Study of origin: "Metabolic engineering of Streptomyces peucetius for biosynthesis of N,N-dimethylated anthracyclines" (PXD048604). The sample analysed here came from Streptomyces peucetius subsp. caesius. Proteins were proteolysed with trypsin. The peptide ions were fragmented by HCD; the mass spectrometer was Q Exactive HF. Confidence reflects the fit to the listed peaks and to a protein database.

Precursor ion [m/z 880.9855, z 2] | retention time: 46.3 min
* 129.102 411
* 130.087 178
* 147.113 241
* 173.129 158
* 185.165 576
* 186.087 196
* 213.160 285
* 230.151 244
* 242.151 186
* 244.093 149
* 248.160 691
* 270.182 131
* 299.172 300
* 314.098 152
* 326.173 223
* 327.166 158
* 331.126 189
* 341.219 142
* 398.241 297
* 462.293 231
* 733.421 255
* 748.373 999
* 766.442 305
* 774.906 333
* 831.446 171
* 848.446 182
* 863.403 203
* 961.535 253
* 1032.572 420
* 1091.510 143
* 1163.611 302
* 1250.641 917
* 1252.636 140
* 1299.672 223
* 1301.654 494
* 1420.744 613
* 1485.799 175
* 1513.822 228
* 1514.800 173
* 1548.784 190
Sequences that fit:
* VLQGLSMAIDRDTITK: 0.99
Modifications: none | Elemental formula: C75H133N21O25S | Monoisotopic mass: 1759.9502 Da | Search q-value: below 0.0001 | Observed mass: 1759.956 Da
Explained peaks: y1 +K at 147.11, y2 +T at 248.16, y4 +TI at 462.29, y6 +RD at 733.42, y7 +D at 848.45, y8 +I at 961.54, y9 +A at 1032.57, y10 +M at 1163.61, y11 +S at 1250.64, y13 +GL at 1420.74, y14²⁺ +Q at 774.91, y15²⁺ +L at 831.45, b2 +VL at 213.16, b3 +Q at 341.22, b4 +G at 398.24, b12 at 1299.67, b14 +TI at 1513.82, y1-H2O at 129.10, y1-NH3 at 130.09, y2-H2O at 230.15, a2 at 185.17, int(QG) at 186.09, int(LQ) at 242.15, int(LQG) at 299.17
Probably mixed in: ESDQPLDLDPSQGFGR, 2+, precursor 880.91. Ions: y7 at 748.37, y8 at 863.40, y10 at 1091.51, y12 at 1301.65